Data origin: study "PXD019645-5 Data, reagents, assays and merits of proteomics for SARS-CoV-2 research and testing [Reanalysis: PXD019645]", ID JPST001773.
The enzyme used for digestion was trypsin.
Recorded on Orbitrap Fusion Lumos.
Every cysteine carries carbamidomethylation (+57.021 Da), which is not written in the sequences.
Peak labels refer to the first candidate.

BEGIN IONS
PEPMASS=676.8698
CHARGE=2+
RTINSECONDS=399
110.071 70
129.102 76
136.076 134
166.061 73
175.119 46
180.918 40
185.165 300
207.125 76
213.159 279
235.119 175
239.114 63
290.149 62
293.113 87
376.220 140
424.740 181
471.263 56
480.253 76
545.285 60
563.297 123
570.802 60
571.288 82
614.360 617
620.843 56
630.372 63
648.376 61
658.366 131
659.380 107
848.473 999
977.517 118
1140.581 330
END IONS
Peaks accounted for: y1+ at 175.119, y5+ at 614.360, y7+ at 848.473, y7++ at 424.740, y8+ at 977.517, y9+ at 1140.581, y9++ at 570.802, b2+ at 213.159, b3+ at 376.220, y8-H2O++ at 480.253, a2+ at 185.165, PH-CO internal at 207.125, PH internal at 235.119, YE internal at 293.113, Imm-H at 110.071, Imm-Y at 136.076
Rank 1: IVYEPHPQLTR
Certainty: 99%
Also possible: none found
Modified residues: none
Calculated monoisotopic mass: 1351.7248 Da
Precursor mass error: +0.2 ppm
Matched intensity: 78%
Backbone bonds with an ion: 5 of 10